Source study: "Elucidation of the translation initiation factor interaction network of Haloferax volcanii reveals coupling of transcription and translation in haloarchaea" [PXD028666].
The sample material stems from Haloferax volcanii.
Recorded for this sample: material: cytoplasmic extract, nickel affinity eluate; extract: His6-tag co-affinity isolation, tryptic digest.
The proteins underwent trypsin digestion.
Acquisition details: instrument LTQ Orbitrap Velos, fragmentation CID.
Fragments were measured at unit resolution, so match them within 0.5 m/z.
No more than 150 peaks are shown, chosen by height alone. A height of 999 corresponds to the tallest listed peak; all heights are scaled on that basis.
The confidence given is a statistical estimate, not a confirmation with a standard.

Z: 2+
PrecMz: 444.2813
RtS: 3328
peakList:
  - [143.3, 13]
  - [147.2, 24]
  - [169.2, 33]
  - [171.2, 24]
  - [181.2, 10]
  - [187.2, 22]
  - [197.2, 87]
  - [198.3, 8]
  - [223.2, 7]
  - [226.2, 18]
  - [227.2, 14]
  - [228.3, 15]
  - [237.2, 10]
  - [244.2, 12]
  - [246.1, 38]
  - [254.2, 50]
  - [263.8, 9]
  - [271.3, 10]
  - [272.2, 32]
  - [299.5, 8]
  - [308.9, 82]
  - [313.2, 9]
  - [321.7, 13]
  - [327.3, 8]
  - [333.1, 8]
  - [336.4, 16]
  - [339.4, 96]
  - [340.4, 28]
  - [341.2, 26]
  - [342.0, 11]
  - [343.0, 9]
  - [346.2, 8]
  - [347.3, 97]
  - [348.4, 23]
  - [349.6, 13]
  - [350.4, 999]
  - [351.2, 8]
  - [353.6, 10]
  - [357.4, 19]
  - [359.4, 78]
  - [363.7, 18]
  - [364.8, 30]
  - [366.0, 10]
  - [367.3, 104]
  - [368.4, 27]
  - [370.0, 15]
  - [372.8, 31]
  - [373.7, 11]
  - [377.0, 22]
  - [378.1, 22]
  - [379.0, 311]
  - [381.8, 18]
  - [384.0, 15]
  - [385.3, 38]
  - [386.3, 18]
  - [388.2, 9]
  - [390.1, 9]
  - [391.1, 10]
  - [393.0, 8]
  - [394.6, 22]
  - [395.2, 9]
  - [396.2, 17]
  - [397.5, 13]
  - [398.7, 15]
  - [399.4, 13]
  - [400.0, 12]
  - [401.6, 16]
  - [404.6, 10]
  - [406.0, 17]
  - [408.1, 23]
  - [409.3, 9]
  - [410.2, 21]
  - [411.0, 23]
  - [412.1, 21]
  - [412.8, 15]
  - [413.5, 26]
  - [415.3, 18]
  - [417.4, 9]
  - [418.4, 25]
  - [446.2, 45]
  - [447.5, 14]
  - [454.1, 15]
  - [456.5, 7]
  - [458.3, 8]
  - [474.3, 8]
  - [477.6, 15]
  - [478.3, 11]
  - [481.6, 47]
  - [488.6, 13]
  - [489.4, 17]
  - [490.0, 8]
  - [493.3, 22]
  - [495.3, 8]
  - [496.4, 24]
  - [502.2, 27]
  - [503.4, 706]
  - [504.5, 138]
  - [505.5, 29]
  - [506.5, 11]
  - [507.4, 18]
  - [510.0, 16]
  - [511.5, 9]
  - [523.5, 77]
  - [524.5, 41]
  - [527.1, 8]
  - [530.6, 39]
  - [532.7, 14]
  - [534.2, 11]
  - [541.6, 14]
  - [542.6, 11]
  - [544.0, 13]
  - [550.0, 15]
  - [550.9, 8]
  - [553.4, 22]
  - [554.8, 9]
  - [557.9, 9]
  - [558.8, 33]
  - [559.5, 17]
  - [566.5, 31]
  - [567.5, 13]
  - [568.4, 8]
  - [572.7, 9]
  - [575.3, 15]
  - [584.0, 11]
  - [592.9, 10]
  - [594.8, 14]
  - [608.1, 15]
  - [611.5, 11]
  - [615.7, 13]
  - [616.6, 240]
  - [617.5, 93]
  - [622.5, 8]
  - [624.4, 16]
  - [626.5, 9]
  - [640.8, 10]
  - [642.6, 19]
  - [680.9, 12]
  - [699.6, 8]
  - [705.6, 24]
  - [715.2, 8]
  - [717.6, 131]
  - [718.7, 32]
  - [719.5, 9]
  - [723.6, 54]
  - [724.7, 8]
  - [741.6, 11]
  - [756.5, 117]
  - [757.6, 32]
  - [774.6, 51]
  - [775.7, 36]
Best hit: LGTIGVTVK (99%)
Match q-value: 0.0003
Order not fixed by the main ion series: G5-V6, T7-V8
Fragment assignments: y1 147.2; b2 171.2; b3 272.2; y6++ 308.9; y3 347.3; y7-H2O++ 350.4; b4-H2O 367.3; b4-H2O 13C 368.4; y8-H2O++ 379.0; b4 385.3; y5 503.4; y5 13C 504.5; b6-H2O 523.5; y6 616.6; y6 13C 617.5; y7 717.6; y7 13C 718.7; b8-H2O 723.6; b8-H2O 13C 724.7; y8-H2O 756.5; y8 774.6